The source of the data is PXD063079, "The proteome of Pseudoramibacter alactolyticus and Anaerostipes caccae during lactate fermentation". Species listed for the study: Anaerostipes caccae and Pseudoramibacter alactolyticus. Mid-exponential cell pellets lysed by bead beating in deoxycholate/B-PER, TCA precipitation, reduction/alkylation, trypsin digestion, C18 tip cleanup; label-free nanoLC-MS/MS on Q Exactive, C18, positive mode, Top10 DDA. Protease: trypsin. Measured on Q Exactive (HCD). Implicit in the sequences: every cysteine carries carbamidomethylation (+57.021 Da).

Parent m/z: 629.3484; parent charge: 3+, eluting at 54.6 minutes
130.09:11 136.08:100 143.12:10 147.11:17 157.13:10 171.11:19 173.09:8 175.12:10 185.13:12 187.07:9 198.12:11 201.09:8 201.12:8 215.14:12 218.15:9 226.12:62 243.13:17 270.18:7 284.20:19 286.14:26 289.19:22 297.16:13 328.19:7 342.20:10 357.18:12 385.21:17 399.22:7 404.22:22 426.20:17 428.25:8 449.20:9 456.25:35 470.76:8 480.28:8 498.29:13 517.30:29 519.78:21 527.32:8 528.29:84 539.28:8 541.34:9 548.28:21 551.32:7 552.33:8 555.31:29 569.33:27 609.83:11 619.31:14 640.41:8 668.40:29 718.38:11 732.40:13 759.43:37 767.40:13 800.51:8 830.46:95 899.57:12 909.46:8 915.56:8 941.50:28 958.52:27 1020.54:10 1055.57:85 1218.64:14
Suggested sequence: IGLVN(+0.98)AVYPQAELLDAAK
Confidence: almost certain, 98%
Mods: deamidation on N5 | Calculated monoisotopic mass: 1885.0197 Da | Explained intensity: 80% | Bonds covered: 14 of 17 | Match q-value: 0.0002 | Protein: short-chain-enoyl-CoA hydratase (crt, B0M9N3) | Residues: 173-190 | Protein's organism: Anaerostipes caccae
Peak annotations: 147.11 y1; 218.15 y2; 289.19 y3; 404.22 y4; 517.30 y5; 759.43 y7; 830.46 y8; 958.52 y9; 1055.57 y10; 528.29 y10++; 1218.64 y11; 609.83 y11++; 171.11 b2; 284.20 b3; 498.29 b5; 569.33 b6; 668.40 b7; 130.09 y1-NH3; 201.12 y2-NH3; 941.50 y9-NH3; 470.76 y9-H2O++; 519.78 y10-NH3++; 480.28 b5-H2O; 551.32 b6-H2O; 143.12 a2; 541.34 a6; 173.09 AE-CO internal; 187.07 N(+0.98)A internal; 198.12 PQ-CO internal; 201.09 AE internal; 215.14 EL-CO internal; 226.12 PQ internal; 243.13 EL internal; 270.18 GLV internal; 286.14 VN(+0.98)A internal; 297.16 PQA internal; 328.19 LVN(+0.98) internal; 342.20 LLD internal; 385.21 GLVN(+0.98) internal; 399.22 LVN(+0.98)A internal; 426.20 PQAE internal; 449.20 N(+0.98)AVY internal; 539.28 PQAEL internal; 136.08 imm. Y